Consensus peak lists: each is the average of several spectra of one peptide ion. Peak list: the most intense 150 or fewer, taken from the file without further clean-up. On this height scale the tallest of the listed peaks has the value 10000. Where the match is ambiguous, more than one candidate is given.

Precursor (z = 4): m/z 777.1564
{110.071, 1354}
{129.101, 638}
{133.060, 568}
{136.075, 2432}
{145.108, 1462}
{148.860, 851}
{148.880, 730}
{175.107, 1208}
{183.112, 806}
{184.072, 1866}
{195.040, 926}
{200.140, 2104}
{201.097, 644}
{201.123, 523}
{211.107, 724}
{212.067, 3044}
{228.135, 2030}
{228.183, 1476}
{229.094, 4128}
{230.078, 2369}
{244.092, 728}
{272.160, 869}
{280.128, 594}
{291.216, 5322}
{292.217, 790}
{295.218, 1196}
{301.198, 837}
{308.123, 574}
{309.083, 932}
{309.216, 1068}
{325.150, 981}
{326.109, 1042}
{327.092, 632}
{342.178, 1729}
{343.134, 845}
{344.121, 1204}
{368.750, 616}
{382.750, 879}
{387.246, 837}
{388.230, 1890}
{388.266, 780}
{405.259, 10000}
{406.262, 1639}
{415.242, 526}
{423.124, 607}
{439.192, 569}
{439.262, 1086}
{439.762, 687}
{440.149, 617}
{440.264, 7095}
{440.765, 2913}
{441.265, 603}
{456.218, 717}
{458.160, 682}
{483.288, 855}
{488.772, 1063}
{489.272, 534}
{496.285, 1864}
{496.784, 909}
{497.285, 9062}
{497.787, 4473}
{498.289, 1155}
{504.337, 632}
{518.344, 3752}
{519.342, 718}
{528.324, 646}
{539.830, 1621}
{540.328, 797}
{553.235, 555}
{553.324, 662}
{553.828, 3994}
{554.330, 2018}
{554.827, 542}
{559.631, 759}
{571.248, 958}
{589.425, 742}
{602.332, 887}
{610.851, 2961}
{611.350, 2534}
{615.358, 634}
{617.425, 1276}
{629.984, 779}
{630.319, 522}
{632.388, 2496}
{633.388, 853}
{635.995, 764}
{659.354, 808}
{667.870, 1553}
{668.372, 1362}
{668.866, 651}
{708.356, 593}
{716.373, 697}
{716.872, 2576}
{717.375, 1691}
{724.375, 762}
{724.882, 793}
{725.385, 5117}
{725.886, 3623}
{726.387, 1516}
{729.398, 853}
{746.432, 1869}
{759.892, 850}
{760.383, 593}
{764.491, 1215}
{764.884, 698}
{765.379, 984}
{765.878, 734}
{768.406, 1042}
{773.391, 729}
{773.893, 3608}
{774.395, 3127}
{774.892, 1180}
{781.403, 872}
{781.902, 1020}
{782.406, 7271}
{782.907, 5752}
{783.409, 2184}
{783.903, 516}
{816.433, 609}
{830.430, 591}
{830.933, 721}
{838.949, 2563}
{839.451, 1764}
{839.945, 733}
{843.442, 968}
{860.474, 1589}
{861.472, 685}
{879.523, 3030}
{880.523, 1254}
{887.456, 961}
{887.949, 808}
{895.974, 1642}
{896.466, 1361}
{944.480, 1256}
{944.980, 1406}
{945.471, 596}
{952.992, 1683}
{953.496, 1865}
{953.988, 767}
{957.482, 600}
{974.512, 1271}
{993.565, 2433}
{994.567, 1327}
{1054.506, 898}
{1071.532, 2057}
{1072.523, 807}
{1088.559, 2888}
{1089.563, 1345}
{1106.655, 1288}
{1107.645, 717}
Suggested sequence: (+144.10)-K(+144.10)SIFDNLNNDNINNINNNNNINK(+144.10) (almost certain, 99%)
PTMs: an iTRAQ 4-plex tag on the N-terminus, an iTRAQ 4-plex tag on K1 and an iTRAQ 4-plex tag on K23
Elemental formula: C122[13C]9H213N40[15N]3O44
Calculated mass: 3104.5965 Da
Order taken from the database: K1-S2
Peak assignments: y_2 (405.26), b_6^2 (497.29), b_11^2 (782.41), b_5^2 (440.26), b_11^2 isotope (782.91), y_1 (291.22), b_10^2 (725.39), b_6^2 isotope (497.79), internal NN (229.09), b_7^2 (553.83), y_3 (518.34), b_10^2 isotope (725.89), b_11-NH3^2 (773.89), b_11-NH3^2 isotope (774.40), b_5 (879.52), b_8^2 (610.85), b_5^2 isotope (440.77), y_8 (1088.56), b_10-NH3^2 (716.87), b_12^2 (838.95), b_8^2 isotope (611.35), y_4 (632.39), b_6 (993.57), internal DN (230.08), b_11^2 2nd isotope (783.41), internal NL-CO (200.14), y_8-NH3 (1071.53), internal NL (228.14), b_7^2 isotope (554.33), y_2-NH3 (388.23), y_5 (746.43), b_14^2 isotope (953.50), b_12^2 isotope (839.45), internal NLN (342.18), b_10-NH3^2 isotope (717.38), b_14^2 (952.99), b_13^2 (895.97), y_2 isotope (406.26), y_6 (860.47), b_9^2 (667.87), b_10^2 2nd isotope (726.39), whole tag (145.11), b_14-NH3^2 isotope (944.98), b_9^2 isotope (668.37), b_13^2 isotope (896.47), y_8 isotope (1089.56), b_6 isotope (994.57), b_7 (1106.66), b_3 (617.43), y_7 (974.51), b_14-NH3^2 (944.48), b_5 isotope (880.52), b_4 (764.49), internal NND (344.12), b_11-NH3^2 2nd isotope (774.89), b_6^2 2nd isotope (498.29), b_3^2 (309.22), b_6-NH3^2 (488.77), y_6-NH3 (843.44), b_13-NH3^2 (887.46), b_8-NH3^2 (602.33), b_4^2 (382.75), y_4 isotope (633.39), y_5-NH3 (729.40), internal NNN (343.13), y_2-H2O (387.25), b_9-NH3^2 (659.35), b_13-NH3^2 isotope (887.95), y_8-NH3 isotope (1072.52), internal SI-H2O (183.11), y_1 isotope (292.22), b_14^2 2nd isotope (953.99), a_3 (589.43), b_12^2 2nd isotope (839.95), b_12-NH3^2 isotope (830.93), y_3 isotope (519.34), internal NLNN (456.22), b_7 isotope (1107.65), b_10-H2O^2 (716.37), y_6 isotope (861.47), internal NNDN (458.16), b_9^2 2nd isotope (668.87), internal NN-CO (201.10), y_4-NH3 (615.36), b_2 (504.34), b_5^2 2nd isotope (441.27), y_7-NH3 (957.48), b_14-NH3^2 2nd isotope (945.47), b_12-NH3^2 (830.43), b_7^2 2nd isotope (554.83), b_6-NH3^2 isotope (489.27), internal SI (201.12), b_11^2 3rd isotope (783.90)

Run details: Biological source: Plasmodium falciparum. The data were collected using HCD fragmentation.